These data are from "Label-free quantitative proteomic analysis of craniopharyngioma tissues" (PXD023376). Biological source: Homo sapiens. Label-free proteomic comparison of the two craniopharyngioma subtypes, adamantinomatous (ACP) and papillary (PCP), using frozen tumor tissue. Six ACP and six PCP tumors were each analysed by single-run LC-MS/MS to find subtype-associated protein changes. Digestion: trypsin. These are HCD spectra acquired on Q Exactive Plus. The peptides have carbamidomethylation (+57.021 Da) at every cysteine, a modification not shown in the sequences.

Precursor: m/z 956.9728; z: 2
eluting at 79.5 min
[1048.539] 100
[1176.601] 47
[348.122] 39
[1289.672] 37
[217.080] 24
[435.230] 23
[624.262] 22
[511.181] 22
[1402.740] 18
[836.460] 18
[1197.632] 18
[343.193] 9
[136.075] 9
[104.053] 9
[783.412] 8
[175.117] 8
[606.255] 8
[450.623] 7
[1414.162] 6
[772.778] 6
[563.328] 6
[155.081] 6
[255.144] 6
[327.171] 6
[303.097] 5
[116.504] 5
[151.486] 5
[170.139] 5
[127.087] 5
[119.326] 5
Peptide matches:
#1 SEMYLIQPDSSVKPYR (0.99)
Formula: C85H133N21O27S | Precursor error: -4.7 ppm | Backbone bonds with an ion: 10 of 15 | Protein: Fibrinogen beta chain (FGB, P02675) | Residues: 252-267 | Residues the ladder does not order: S1-E2, P8-D9, S10-V12, P14-Y15
Explained peaks: y1 at 175.117, y3 at 435.230, y4 at 563.328, y7 at 836.460, y9 at 1048.539, y10 at 1176.601, y11 at 1289.672, y12 at 1402.740, y13 2+ at 783.412, b2 at 217.080, b3 at 348.122, b4 at 511.181, b5 at 624.262, b5-H2O at 606.255, Imm-M at 104.053, Imm-Y at 136.075